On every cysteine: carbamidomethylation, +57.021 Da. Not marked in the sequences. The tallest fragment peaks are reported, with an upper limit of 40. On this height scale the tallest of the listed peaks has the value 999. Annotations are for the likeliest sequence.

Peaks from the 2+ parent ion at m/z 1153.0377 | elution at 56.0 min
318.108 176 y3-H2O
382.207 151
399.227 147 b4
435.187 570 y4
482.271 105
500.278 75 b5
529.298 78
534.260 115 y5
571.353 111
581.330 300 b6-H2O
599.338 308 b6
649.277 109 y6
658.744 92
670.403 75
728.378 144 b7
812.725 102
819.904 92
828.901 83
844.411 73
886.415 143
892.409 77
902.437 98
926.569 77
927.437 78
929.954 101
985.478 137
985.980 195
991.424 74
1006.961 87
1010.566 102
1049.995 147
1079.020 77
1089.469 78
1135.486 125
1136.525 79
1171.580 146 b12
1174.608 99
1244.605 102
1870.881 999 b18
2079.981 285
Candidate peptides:
- EGVITVEDGTGLQDELDVVEGM	high
Molecular formula: C96H157N23O40S
Calculated mass: 2304.0679 Da
Intensity explained: 50%
From protein: Chaperonin GroEL (groEL, P0A6F7)
Observed mass: 2304.061 Da
Order not shown by the fragments: E1-I4, D8-L12, Q13-L16, V19-M22

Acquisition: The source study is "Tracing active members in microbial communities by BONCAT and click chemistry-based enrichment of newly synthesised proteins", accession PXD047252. The study's record names Saccharomyces cerevisiae and Escherichia coli str. K-12 substr. W3110. Conditions of this sample: extract: newly synthesised protein eluate (amino acid-blocked streptavidin beads). enzyme=trypsin. MS instrument: Bruker Daltonics timsTOF series.